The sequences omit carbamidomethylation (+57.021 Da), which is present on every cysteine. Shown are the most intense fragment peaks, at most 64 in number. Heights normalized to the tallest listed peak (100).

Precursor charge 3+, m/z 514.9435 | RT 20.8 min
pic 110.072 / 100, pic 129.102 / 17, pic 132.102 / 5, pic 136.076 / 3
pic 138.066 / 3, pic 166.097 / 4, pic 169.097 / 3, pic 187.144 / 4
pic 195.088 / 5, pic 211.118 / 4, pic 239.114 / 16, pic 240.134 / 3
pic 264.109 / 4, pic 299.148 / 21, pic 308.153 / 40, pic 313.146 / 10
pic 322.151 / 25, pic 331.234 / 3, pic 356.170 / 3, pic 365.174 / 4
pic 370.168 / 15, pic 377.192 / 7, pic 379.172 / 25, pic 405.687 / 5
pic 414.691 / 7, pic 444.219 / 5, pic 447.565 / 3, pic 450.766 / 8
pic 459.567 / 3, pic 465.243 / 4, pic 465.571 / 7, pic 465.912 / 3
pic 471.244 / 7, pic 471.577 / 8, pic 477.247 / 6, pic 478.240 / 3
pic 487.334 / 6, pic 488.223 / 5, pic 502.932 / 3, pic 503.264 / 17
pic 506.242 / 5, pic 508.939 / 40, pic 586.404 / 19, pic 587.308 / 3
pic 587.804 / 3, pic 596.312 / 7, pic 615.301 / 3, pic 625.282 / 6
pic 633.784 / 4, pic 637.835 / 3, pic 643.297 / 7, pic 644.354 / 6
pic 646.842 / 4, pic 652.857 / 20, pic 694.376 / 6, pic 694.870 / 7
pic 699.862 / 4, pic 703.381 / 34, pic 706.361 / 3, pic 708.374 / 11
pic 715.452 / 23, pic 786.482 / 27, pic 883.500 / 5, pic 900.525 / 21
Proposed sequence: HTIN[Ammonia-loss]GHNAEVRKAL (confidence 0.75); alternatively another sequence or form (confidence 0.25)
Annotated peaks: 110.07 [immonium H] | 132.10 [y1] | 195.09 [int(GH)] | 211.12 [a2] | 239.11 [b2] | 313.15 [b6-H2O^2] | 322.15 [b6^2] | 331.23 [y3] | 370.17 [b7-H2O^2] | 379.17 [b7^2] | 405.69 [b8-H2O^2] | 414.69 [b8^2] | 450.77 [y8^2] | 487.33 [y4] | 488.22 [b5-H2O] | 508.94 [prec-H2O^3] | 586.40 [y5] | 587.31 [y11-H2O^2] | 587.80 [y11-NH3^2] | 596.31 [y11^2] | 615.30 [a6] | 625.28 [b6-H2O] | 643.30 [b6] | 652.86 [y12^2] | 694.38 [y13-H2O^2] | 694.87 [y13-NH3^2] | 703.38 [y13^2] | 706.36 [b13^2] | 715.45 [y6] | 786.48 [y7] | 883.50 [y8-NH3] | 900.53 [y8]

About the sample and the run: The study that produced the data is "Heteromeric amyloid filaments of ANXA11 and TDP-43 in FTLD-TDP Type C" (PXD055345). Sample: Homo sapiens. Sample details: material: prefrontal cortex, sarkosyl-insoluble filament extract; clinical group: FTLD-TDP type C; extract: sarkosyl-insoluble, chymotrypsin digest; fraction: 4. Enzymatic digestion was performed using chymotrypsin. Fragment spectra were generated by HCD and measured on Q Exactive Plus.